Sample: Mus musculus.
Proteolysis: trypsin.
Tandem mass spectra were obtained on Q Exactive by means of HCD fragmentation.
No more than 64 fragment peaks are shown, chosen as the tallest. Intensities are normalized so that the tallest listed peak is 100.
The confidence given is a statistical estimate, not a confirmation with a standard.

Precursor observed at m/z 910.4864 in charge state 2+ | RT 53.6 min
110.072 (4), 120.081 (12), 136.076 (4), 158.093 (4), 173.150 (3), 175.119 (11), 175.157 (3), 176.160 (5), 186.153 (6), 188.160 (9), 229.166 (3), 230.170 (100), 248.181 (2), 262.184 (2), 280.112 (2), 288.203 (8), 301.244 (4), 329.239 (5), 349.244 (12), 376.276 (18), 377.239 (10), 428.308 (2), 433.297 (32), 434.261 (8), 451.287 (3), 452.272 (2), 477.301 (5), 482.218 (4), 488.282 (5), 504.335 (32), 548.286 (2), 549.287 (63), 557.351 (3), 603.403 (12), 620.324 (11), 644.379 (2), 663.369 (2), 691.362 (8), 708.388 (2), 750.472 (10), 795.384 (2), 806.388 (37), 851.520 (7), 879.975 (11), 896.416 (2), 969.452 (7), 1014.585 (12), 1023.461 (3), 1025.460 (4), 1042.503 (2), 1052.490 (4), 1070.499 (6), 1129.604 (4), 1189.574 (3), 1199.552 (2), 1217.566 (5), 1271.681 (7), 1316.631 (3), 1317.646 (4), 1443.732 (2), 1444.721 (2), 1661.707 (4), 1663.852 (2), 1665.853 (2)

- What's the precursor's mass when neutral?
  The neutral mass is 1818.958 Da, from (m/z − 1.00728) × 2.

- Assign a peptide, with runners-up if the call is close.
  1) [TMT6plex]-FGDAADYTFVAGK[TMT6plex] (confidence 99%)

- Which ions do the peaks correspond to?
  y1 (376.276) | y2 (433.297) | y3 (504.335) | y4 (603.403) | y5 (750.472) | y6 (851.520) | y7 (1014.585) | y8 (1129.604) | y10 (1271.681) | y12 (1443.732) | b1 (377.239) | b2 (434.261) | b3 (549.287) | b4 (620.324) | b5 (691.362) | b6 (806.388) | b7 (969.452) | b8 (1070.499) | b9 (1217.566) | b10 (1316.631) | b8-H2O (1052.490) | b9-H2O (1199.552) | a1 (349.244) | a5 (663.369) | a8 (1042.503) | a9 (1189.574) | imm(F) (120.081) | imm(Y) (136.076) | tag ion (230.170) | b10 isotope (1317.646)

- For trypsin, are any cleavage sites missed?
  Zero.

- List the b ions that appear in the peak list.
  b1, b2, b3, b4, b5, b6, b7, b8, b9 and b10.

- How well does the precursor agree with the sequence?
  The computed m/z is 910.4852; the error is therefore +1.3 ppm.